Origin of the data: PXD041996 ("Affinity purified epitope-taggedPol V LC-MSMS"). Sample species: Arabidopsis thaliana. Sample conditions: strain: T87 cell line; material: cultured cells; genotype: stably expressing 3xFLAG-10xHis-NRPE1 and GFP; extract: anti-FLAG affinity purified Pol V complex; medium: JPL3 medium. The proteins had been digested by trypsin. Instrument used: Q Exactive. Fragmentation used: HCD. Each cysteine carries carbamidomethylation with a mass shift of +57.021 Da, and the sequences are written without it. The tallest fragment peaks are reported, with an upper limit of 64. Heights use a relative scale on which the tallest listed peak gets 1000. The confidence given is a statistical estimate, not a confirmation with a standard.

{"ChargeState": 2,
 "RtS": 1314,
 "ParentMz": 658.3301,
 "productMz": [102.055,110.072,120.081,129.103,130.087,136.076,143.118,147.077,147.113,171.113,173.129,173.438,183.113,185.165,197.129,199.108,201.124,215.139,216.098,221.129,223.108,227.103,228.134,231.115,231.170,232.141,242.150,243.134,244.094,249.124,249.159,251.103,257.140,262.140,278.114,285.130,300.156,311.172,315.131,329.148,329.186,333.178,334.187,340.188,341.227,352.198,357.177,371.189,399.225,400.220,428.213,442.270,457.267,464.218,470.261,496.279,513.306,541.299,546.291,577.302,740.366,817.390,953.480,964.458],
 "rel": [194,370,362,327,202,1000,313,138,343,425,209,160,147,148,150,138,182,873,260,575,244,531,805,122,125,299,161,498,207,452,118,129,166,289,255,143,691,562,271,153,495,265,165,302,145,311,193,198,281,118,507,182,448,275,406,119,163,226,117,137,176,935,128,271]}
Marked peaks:
Imm-E 102.055
Imm-H 110.072
Imm-F 120.081
b2-H2O+ 197.129
b2+ 215.139
y2+ 232.141
b3-H2O+ 334.187
b3+ 352.198
y7+ 817.390
y8+ 964.458
Leading candidate: LTHFPEMLDGR
Probability correct: 0.90
Other contenders: none close
Modified residues: none
Elemental formula: C58H90N16O17S
Calculated monoisotopic mass: 1314.6391 Da
Explained intensity: 20%
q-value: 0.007
Order not shown by the fragments: L1-T2, P5-D9, G10-R11
Another precursor seems to contribute: LEYNYNSHNVYIMADK [z=3] - y1+ 147.113, b2+ 243.134, y2+ 262.140, y3+ 333.178, y4+ 464.218, y5+ 577.302, y6+ 740.366, y8+ 953.480